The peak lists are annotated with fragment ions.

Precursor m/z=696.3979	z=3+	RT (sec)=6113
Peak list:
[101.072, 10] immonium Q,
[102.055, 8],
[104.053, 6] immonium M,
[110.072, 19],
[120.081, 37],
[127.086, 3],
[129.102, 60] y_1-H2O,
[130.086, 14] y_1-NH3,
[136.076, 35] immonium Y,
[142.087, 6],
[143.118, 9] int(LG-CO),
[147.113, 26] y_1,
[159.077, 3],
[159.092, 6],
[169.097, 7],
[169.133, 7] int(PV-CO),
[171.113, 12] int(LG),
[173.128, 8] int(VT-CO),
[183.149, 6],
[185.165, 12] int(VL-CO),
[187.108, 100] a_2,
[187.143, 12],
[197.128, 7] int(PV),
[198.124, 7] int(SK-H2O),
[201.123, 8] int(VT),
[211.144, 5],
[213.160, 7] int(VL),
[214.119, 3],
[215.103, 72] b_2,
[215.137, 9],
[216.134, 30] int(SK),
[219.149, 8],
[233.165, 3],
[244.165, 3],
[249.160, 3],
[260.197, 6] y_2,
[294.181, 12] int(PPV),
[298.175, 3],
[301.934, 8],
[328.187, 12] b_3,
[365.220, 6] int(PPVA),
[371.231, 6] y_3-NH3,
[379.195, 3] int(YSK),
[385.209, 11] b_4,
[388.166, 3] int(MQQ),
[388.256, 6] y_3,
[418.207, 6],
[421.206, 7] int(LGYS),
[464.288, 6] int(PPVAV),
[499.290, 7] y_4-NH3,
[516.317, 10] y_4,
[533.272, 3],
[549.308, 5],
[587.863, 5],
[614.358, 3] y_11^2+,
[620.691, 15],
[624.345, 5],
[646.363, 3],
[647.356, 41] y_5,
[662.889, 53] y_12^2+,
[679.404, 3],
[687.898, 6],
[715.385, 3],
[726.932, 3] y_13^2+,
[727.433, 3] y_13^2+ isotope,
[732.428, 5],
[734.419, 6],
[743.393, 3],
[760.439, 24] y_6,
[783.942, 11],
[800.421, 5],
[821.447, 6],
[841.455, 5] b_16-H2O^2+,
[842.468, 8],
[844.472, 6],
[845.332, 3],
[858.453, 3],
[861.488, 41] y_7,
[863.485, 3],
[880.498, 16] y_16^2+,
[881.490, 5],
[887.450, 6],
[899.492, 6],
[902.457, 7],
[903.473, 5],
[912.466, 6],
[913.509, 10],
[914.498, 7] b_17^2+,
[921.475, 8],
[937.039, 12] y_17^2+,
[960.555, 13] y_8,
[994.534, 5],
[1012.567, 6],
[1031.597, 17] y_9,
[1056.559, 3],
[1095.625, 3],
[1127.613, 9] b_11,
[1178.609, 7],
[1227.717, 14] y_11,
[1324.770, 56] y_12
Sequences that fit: {"DVLGYSKPPVAVTLMQQLK": "probable, 90%"}
Molecular formula: C95H159N23O27S
Theoretical neutral mass: 2086.1496 Da
Precursor error: +10.6 ppm
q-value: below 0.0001
Source protein: D-2-hydroxyglutarate dehydrogenase, mitochondrial (D2hgdh, Q8CIM3)
Residues: 498-516
Protein's organism: Mus musculus
Order not fixed by the main ion series: D1-V2, Y5-S6, P9-V10

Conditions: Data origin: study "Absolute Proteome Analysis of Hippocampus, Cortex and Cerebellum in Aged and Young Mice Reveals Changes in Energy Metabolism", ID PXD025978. Taxon: Mus musculus. Proteolysis: trypsin. The mass spectrometer used was Q Exactive HF, with HCD as the fragmentation method.